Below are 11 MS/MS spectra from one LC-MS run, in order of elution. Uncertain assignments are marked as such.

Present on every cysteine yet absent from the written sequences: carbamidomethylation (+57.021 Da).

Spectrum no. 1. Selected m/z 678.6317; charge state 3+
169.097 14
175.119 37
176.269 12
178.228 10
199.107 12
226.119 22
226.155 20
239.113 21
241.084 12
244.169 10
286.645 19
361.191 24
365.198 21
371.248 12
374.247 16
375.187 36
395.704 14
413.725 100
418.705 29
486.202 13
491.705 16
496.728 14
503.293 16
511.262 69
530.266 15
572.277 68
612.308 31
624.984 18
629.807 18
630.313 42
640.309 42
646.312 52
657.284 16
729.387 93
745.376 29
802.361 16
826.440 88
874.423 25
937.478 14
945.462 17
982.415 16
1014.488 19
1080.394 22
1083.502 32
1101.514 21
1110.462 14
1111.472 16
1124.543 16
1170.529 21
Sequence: VPTQQS[Phospho]EDDQPPEEAKR
Confidence: 0.50
Could also be: VPT[Phospho]QQSEDDQPPEEAKR - 0.35
The doubt is over which residue is modified.
Protein: 480-kDa ankyrinG (Ank3, W6PPR4) | Species: Mus musculus
Fragment annotation (best match):
m/z 175.119: y1
m/z 365.198: y6²⁺
m/z 374.247: y3
m/z 413.725: y7²⁺
m/z 503.293: y4
m/z 729.387: y6
m/z 826.440: y7
m/z 937.478: y8-NH3
m/z 982.415: b9-H3PO4
m/z 1080.394: b9
m/z 1110.462: b10-H3PO4
m/z 1111.472: b10-H3PO4 M+1

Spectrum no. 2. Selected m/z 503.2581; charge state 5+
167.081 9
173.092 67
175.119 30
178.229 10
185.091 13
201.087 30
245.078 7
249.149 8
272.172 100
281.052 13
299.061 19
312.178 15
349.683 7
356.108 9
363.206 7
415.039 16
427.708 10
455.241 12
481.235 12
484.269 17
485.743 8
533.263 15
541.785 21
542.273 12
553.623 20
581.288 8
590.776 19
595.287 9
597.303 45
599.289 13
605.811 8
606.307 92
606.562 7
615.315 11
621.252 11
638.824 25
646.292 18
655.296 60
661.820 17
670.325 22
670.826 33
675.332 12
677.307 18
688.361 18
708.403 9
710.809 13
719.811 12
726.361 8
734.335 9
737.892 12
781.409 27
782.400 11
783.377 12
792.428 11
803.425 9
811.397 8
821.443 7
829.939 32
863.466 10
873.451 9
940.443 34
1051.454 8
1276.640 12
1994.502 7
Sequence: AGGGRPSSPSPSVVSEKEKEELER
Confidence: 0.90
Modified residues: none | Mass error: -1.0 ppm | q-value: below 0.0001 | Protein: Calcium-dependent secretion activator 1 (Cadps, Q80TJ1) | Species: Mus musculus
Fragment annotation:
m/z 175.119: y1
m/z 427.708: b10²⁺
m/z 553.623: y14³⁺
m/z 638.824: y10²⁺
m/z 670.325: b8
m/z 675.332: y5
m/z 688.361: y11²⁺
m/z 737.892: y12²⁺
m/z 781.409: y13²⁺
m/z 782.400: b17-NH3²⁺
m/z 803.425: y6
m/z 829.939: y14²⁺
m/z 873.451: y15²⁺
m/z 1276.640: y10

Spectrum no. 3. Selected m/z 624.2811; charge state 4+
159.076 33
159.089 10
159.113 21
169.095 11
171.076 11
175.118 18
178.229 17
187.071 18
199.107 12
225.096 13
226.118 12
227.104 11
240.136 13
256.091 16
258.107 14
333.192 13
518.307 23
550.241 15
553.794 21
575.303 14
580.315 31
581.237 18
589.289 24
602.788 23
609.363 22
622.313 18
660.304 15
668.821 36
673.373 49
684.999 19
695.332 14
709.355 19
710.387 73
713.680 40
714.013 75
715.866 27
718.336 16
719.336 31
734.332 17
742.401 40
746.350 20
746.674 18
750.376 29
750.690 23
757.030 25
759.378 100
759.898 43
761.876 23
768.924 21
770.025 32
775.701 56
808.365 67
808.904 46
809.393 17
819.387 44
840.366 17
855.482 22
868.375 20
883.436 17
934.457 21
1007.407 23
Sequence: AGESANTKDSVDDNHLS[Phospho]PSRWK
Confidence: 0.95
Modified residues: phosphorylation on S17 | Mass error: +1.3 ppm | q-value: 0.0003 | Protein: Potassium voltage-gated channel subfamily B member 2 (Kcnb2, A6H8H5) | Species: Mus musculus
Fragment annotation:
m/z 159.089: W immonium
m/z 258.107: b3
m/z 333.192: y2
m/z 553.794: y9-H3PO4²⁺
m/z 602.788: y9²⁺
m/z 660.304: y10²⁺
m/z 668.821: y11-H3PO4²⁺
m/z 673.373: y5
m/z 742.401: y6-H3PO4
m/z 746.350: y19³⁺
m/z 759.378: b8
m/z 761.876: y13-H3PO4²⁺
m/z 808.365: y21³⁺
m/z 819.387: y14-H3PO4²⁺
m/z 840.366: y6
m/z 855.482: y7-H3PO4
m/z 868.375: y14²⁺
m/z 883.436: y15-H3PO4²⁺

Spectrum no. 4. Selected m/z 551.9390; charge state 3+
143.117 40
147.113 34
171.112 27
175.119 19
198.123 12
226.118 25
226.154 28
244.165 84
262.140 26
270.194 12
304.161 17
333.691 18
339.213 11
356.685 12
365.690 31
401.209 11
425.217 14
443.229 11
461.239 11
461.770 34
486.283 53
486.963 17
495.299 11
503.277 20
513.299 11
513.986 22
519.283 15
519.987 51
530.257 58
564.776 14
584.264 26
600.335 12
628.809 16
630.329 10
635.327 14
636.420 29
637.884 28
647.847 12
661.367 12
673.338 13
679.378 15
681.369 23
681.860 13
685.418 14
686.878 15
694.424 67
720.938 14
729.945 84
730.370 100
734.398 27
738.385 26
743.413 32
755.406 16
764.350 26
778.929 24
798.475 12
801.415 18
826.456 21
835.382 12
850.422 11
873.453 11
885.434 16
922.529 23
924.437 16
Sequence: RIS[Phospho]FPTAAPQKDDK
Confidence: 0.99
Modified residues: phosphorylation on S3 | Mass error: +1.7 ppm | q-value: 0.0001 | Protein: Protein unc-13 homolog A (Unc13a, Q4KUS2) | Species: Mus musculus
Fragment annotation:
m/z 147.113: y1
m/z 262.140: y2
m/z 270.194: b2
m/z 339.213: b3-H3PO4
m/z 356.685: y6-H2O²⁺
m/z 365.690: y6²⁺
m/z 401.209: y7²⁺
m/z 486.283: b4-H3PO4
m/z 519.283: prec-H3PO4³⁺
m/z 584.264: b4
m/z 630.329: b11-H2O²⁺
m/z 647.847: b12-H3PO4²⁺
m/z 730.370: y6
m/z 764.350: b6-H2O
m/z 801.415: y7
m/z 826.456: b8-H3PO4
m/z 835.382: b7-H2O
m/z 924.437: b8

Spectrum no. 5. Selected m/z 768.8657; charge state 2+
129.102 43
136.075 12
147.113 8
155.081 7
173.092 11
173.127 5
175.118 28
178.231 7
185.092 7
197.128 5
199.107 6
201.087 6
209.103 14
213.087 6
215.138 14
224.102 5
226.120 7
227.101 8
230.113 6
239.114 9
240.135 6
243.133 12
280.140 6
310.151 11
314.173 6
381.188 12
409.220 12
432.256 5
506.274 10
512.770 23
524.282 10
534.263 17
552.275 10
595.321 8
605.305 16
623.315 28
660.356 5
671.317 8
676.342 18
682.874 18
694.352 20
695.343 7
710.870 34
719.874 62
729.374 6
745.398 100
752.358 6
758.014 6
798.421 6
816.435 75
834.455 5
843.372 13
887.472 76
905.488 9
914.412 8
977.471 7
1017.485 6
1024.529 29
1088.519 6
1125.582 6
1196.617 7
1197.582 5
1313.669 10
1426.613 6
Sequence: ELATHAAPLGS[Phospho]YAR
Confidence: 0.99
Modified residues: phosphorylation on S11 | Mass error: +2.3 ppm | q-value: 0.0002 | Protein: Apical junction component 1 homolog (Ajm1, A2AJA9) | Species: Mus musculus
Fragment annotation:
m/z 136.075: Y immonium
m/z 155.081: internal-AT-H2O
m/z 173.092: internal-AT
m/z 175.118: y1
m/z 209.103: internal-HA
m/z 215.138: a2
m/z 239.114: internal-TH
m/z 240.135: internal-AAP
m/z 243.133: b2
m/z 280.140: internal-HAA
m/z 310.151: internal-ATH
m/z 314.173: b3
m/z 381.188: internal-ATHA
m/z 409.220: y3
m/z 512.770: y10-H3PO4²⁺
m/z 524.282: a5
m/z 534.263: b5-H2O
m/z 552.275: b5
m/z 595.321: a6
m/z 605.305: b6-H2O
m/z 623.315: b6
m/z 676.342: b7-H2O
m/z 694.352: b7
m/z 695.343: y13-H2O²⁺
m/z 719.874: prec-H3PO4²⁺
m/z 745.398: y7-H3PO4
m/z 816.435: y8-H3PO4
m/z 843.372: y7
m/z 887.472: y9-H3PO4
m/z 914.412: y8
m/z 1024.529: y10-H3PO4
m/z 1125.582: y11-H3PO4
m/z 1196.617: y12-H3PO4

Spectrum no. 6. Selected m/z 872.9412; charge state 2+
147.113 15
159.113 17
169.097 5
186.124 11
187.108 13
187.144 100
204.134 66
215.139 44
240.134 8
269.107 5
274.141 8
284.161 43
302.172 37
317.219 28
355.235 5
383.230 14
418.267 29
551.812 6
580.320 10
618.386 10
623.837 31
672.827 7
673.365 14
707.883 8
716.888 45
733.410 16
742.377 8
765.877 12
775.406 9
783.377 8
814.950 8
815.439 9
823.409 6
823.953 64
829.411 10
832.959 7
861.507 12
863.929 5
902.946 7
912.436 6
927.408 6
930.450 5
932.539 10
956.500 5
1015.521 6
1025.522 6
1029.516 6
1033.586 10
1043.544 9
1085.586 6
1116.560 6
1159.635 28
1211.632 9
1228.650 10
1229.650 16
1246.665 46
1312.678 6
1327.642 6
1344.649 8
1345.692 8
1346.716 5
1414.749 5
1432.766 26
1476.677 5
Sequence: TISVSGS[Phospho]TAKDTVTIGK
Confidence: 0.95
Modified residues: phosphorylation on S7 | Mass error: +1.3 ppm | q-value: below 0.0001 | Protein: DmX-like protein 2 (Dmxl2, Q8BPN8) | Species: Mus musculus
Fragment annotation:
m/z 147.113: y1
m/z 186.124: y2-H2O
m/z 187.108: y2-NH3
m/z 187.144: a2
m/z 204.134: y2
m/z 215.139: b2
m/z 274.141: internal-SVS
m/z 284.161: b3-H2O
m/z 302.172: b3
m/z 317.219: y3
m/z 383.230: b4-H2O
m/z 418.267: y4
m/z 551.812: y11-H3PO4²⁺
m/z 580.320: y12-H3PO4²⁺
m/z 618.386: y6
m/z 623.837: y13-H3PO4²⁺
m/z 672.827: y13²⁺
m/z 673.365: y14-H3PO4²⁺
m/z 716.888: y15-H3PO4²⁺
m/z 733.410: y7
m/z 765.877: y15²⁺
m/z 823.953: prec-H3PO4²⁺
m/z 861.507: y8
m/z 863.929: prec-H2O²⁺
m/z 932.539: y9
m/z 1029.516: b11-H3PO4
m/z 1033.586: y10
m/z 1159.635: y12-H3PO4
m/z 1229.650: b13-H3PO4
m/z 1246.665: y13-H3PO4
m/z 1344.649: y13
m/z 1432.766: y15-H3PO4

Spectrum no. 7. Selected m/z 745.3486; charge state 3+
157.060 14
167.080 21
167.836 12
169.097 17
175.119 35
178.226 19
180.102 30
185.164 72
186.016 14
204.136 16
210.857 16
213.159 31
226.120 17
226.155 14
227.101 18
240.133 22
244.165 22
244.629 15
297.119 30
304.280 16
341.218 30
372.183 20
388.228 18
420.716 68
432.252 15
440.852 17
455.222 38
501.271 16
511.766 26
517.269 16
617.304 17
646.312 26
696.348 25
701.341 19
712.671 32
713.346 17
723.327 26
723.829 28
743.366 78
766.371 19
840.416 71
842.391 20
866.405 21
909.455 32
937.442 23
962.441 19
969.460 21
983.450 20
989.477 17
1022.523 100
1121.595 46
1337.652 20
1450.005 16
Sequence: IVEGQGQSSEVIS[Phospho]PPEEVNR
Confidence: 0.99
Modified residues: phosphorylation on S13 | Mass error: -1.1 ppm | Protein: Kinesin-like protein KIF1B (Kif1b, Q60575) | Species: Mus musculus
Fragment annotation:
m/z 175.119: y1
m/z 185.164: a2
m/z 213.159: b2
m/z 227.101: internal-PE
m/z 372.183: y6²⁺
m/z 388.228: y3
m/z 420.716: y7²⁺
m/z 455.222: y8-H3PO4²⁺
m/z 511.766: y9-H3PO4²⁺
m/z 517.269: y4
m/z 646.312: y5
m/z 743.366: y6
m/z 840.416: y7
m/z 962.441: y18-H3PO4²⁺
m/z 1022.523: y9-H3PO4
m/z 1121.595: y10-H3PO4
m/z 1337.652: y12-H3PO4

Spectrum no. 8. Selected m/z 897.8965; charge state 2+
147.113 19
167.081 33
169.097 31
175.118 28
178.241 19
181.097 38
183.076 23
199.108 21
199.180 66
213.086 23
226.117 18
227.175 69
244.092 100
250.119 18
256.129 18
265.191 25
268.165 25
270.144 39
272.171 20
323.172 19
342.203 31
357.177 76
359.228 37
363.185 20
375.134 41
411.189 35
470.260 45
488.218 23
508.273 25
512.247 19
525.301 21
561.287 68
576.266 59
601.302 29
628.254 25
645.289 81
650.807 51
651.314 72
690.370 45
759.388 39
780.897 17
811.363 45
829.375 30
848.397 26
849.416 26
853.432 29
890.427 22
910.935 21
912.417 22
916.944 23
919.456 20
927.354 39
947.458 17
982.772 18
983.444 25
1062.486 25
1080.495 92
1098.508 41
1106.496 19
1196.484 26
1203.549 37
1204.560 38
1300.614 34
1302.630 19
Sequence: [Acetyl]-SALT[Phospho]PPTDMPTPTTDK
Confidence: 0.90
Could also be: [Acetyl]-S[Phospho]ALTPPTDMPTPTTDK - 0.10
The doubt is over which residue is modified.
Modified residues: acetylation on the N-terminus and phosphorylation on T4 | Mass error: -0.6 ppm
Fragment annotation (best match):
m/z 147.113: y1
m/z 183.076: b2-H2O
m/z 363.185: y3
m/z 561.287: y5
m/z 650.807: y12²⁺
m/z 651.314: y12²⁺ M+1
m/z 759.388: y7
m/z 890.427: y8
m/z 1106.496: y10
m/z 1203.549: y11
m/z 1204.560: y11 M+1
m/z 1300.614: y12

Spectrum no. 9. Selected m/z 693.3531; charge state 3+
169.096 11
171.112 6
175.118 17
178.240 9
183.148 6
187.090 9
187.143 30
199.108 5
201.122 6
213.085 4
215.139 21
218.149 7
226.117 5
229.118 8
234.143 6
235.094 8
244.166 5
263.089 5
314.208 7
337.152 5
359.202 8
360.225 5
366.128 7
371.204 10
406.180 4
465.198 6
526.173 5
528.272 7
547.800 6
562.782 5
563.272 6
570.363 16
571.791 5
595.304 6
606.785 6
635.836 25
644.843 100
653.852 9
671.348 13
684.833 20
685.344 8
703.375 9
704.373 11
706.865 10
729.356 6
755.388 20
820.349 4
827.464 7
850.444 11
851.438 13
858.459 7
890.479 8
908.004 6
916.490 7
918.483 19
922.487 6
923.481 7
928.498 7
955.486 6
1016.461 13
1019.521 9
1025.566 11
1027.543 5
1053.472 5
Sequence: TLVLSSSPTS[Phospho]PTQEPLAAAK
Confidence: 0.55
Could also be: TLVLSSS[Phospho]PTSPTQEPLAAAK - 0.20; TLVLS[Phospho]SSPTSPTQEPLAAAK - 0.05; TLVLSS[Phospho]SPTSPTQEPLAAAK - 0.05; something else - 0.15
The doubt is over which residue is modified.
Protein: Rab-3A-interacting protein (Rab3ip, Q68EF0) | Species: Mus musculus
Fragment annotation (best match):
m/z 187.143: a2
m/z 201.122: y2-NH3
m/z 215.139: b2
m/z 218.149: y2
m/z 314.208: b3
m/z 360.225: y4
m/z 547.800: y11-H3PO4²⁺
m/z 570.363: y6
m/z 827.464: y8
m/z 928.498: y9
m/z 1025.566: y10
m/z 1053.472: b10

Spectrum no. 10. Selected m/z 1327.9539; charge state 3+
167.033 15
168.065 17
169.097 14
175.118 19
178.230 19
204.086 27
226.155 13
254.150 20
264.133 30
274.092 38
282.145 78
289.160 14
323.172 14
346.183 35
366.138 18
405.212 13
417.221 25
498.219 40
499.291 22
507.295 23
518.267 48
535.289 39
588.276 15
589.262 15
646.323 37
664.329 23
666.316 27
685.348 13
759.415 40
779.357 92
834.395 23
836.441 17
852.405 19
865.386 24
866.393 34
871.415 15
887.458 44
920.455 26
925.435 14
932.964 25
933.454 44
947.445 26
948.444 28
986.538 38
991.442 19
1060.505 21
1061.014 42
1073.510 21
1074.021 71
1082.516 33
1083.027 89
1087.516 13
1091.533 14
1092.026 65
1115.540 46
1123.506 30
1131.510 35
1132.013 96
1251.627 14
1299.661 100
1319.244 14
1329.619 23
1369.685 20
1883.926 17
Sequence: QYLNSPPSPGVEDPAPAPPSPGVCTS[Phospho]PSEVQLQTAGGGR
Confidence: 0.60
Could also be: QYLNSPPS[Phospho]PGVEDPAPAPPSPGVCTSPSEVQLQTAGGGR - 0.10; QYLNSPPSPGVEDPAPAPPS[Phospho]PGVCTSPSEVQLQTAGGGR - 0.05; QYLNSPPSPGVEDPAPAPPSPGVCT[Phospho]SPSEVQLQTAGGGR - 0.05
The doubt is over which residue is modified.
Protein: Ankyrin repeat domain 34A (Ankrd34a, B2RW11) | Species: Mus musculus
Fragment annotation (best match):
m/z 175.118: y1
m/z 254.150: internal-PGV
m/z 264.133: a2
m/z 282.145: internal-SPP
m/z 289.160: y3
m/z 346.183: y4
m/z 405.212: b3
m/z 417.221: y5
m/z 498.219: internal-PGVED
m/z 518.267: y6
m/z 535.289: internal-PPSPGV
m/z 588.276: b5-H2O
m/z 589.262: b5-NH3
m/z 646.323: y7
m/z 759.415: y8
m/z 887.458: y9
m/z 986.538: y10
m/z 1082.516: y22-H3PO4²⁺
m/z 1131.510: y22²⁺
m/z 1299.661: y13

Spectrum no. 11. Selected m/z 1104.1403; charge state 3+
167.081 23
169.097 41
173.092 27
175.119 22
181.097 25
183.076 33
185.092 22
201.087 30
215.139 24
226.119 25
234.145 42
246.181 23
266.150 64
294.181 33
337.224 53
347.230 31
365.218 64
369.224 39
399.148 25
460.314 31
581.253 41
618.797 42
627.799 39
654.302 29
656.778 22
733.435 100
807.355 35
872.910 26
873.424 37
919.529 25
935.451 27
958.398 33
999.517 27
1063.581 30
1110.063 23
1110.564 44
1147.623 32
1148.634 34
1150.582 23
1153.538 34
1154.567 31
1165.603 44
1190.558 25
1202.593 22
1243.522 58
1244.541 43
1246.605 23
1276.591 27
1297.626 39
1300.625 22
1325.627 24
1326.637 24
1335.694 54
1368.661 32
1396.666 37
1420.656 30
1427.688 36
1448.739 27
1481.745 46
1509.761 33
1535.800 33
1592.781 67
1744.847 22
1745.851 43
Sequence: RPEFFTFGGNTAALT[Phospho]PLS[Phospho]PSTSENCSAYK
Confidence: 0.85
Could also be: something else - 0.15
Modified residues: phosphorylation on T15 and phosphorylation on S18 | Mass error: -3.0 ppm | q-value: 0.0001 | Protein: Trafficking protein particle complex 8 (Trappc8, A0A286YCX6) | Species: Mus musculus
Fragment annotation:
m/z 618.797: b11-H2O²⁺
m/z 627.799: b11²⁺
m/z 654.302: b12-H2O²⁺
m/z 656.778: y12-H3PO4²⁺
m/z 958.398: y8
m/z 1153.538: b10
m/z 1243.522: y11
m/z 1297.626: a12
m/z 1325.627: b12
m/z 1326.637: b12 M+1
m/z 1368.661: a13
m/z 1396.666: b13
m/z 1481.745: a14
m/z 1509.761: b14
m/z 1592.781: b15-H3PO4
Likely also present: EAESCDCLQGFQLTHSLGGGTGSGMGTLLISK [z=3] - b2 201.087, y2 234.145, y3 347.230, y4 460.314, y9 919.529, y11 1063.581, y15 1335.694

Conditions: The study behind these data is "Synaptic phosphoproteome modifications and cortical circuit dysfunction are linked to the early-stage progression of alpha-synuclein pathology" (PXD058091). organism=Mus musculus. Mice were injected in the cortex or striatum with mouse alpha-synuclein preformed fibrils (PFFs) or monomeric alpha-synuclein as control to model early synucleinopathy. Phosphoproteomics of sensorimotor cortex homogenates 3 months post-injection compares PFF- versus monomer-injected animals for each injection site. Sample conditions: strain: C57; material: sensorimotor cortex homogenate; treatment: alpha-synuclein preformed fibrils; time: 3 months post-injection; extract: phosphopeptide enrichment (PolyMAC). Proteolysis was carried out with trypsin. For these measurements the instrument was Orbitrap Fusion Lumos and fragmentation was done by HCD.